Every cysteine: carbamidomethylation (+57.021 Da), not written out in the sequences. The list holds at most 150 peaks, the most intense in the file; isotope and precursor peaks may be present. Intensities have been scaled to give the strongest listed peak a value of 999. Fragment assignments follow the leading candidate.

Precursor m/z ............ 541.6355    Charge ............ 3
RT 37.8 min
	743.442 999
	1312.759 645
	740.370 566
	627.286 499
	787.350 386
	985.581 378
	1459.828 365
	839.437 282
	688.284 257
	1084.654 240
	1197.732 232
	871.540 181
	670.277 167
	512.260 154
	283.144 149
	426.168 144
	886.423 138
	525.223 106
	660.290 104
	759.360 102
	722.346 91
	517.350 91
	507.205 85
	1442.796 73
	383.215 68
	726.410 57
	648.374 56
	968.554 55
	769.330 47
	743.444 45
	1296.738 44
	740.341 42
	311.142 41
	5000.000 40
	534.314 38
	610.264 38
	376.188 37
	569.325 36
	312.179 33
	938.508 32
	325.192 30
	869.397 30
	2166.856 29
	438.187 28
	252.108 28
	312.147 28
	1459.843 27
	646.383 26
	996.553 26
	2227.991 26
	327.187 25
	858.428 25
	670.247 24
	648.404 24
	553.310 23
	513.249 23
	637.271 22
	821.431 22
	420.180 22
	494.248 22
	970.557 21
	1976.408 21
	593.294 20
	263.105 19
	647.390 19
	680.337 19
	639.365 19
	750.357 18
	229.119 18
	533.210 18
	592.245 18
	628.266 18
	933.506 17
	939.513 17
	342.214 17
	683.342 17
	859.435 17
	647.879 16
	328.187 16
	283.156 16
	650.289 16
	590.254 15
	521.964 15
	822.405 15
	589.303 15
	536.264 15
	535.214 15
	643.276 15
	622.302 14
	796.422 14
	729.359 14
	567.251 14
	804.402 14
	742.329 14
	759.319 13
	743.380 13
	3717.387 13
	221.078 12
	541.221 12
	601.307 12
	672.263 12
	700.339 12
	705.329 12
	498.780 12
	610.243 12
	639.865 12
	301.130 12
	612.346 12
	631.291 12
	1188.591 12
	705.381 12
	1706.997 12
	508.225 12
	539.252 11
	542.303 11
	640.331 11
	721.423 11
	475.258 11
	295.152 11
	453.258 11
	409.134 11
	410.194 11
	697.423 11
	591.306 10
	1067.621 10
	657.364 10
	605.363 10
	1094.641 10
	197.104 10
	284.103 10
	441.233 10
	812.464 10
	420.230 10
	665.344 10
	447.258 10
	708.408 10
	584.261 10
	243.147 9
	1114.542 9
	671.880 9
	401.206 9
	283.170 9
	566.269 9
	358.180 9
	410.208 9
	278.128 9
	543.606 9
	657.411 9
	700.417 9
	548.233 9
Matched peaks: 517.350 y4 | 646.383 y5 | 743.442 y6 | 871.540 y7 | 985.581 y8 | 1084.654 y9 | 1197.732 y10 | 1312.759 y11 | 1459.828 y12 | 311.142 b2 | 426.168 b3 | 539.252 b4 | 726.410 y6-NH3 | 968.554 y8-NH3 | 1067.621 y9-NH3 | 534.314 y9-NH3++ | 647.879 y11-H2O++ | 648.374 y11-NH3++ | 1442.796 y12-NH3 | 721.423 y12-H2O++ | 283.144 a2 | 229.119 int DL | 243.147 int NK | 263.105 int FD | 328.187 int DLV | 342.214 int VNK | 376.188 int FDL | 441.233 int PETL | 475.258 int FDLV | 647.390 y5 iso1
Matches:
  YFDLVNKPETLKR - almost certain, 99%
Formula: C75H119N19O21
Explained intensity: 45%
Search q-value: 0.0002
Neutral mass: 1621.885 Da
Further peaks fit a co-eluting peptide: HNWSYVVIDEAHR [z=3] - 252.108 b2 | 312.179 y2 | 383.215 y3 | 438.187 b3 | 512.260 y4 | 525.223 b4 | 627.286 y5 | 688.284 b5 | 740.370 y6 | 787.350 b6 | 839.437 y7 | 886.423 b7 | 938.508 y8

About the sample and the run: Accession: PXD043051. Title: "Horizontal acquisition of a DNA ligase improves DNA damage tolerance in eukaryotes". Biological source: Adineta vaga. Recorded for this sample: material: whole animal soluble protein extract. enzyme=trypsin. Note that the instrument was timsTOF Pro.